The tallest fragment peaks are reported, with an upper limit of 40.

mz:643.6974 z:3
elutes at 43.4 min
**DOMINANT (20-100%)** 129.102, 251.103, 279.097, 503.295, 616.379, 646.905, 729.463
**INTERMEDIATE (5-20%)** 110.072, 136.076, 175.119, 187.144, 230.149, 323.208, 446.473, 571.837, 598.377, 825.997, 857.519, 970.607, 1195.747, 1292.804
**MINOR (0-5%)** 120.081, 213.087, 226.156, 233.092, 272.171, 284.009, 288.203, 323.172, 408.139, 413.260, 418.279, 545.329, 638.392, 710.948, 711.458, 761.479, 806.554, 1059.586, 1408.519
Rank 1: DYETKPPKLQLLSQIR [0.99]
Mods: none
Monoisotopic mass: 1928.0731 Da
Mass error: -1.4 ppm
Protein: Cysteine-rich protein 2-binding protein (KAT14, Q9H8E8)
Location: 605-620
Order not fixed by the main ion series: D1-Y2, P7-K8, S13-Q14
Ions assigned: 136.08 = immonium Y | 175.12 = y1 | 226.16 = internal KP | 230.15 = internal TK | 251.10 = a2 | 279.10 = b2 | 288.20 = y2 | 323.21 = internal KPP | 408.14 = b3 | 503.30 = y4 | 598.38 = y10^2+ | 616.38 = y5 | 638.39 = y11-17^2+ | 646.91 = y11^2+ | 710.95 = y12^2+ | 711.46 = y6-18 | 729.46 = y6 | 761.48 = y13^2+ | 826.00 = y14^2+ | 857.52 = y7 | 970.61 = y8 | 1195.75 = y10 | 1292.80 = y11

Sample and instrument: This sample is of Homo sapiens origin. Digestion of the proteins employed trypsin. For these spectra the fragmentation method was HCD.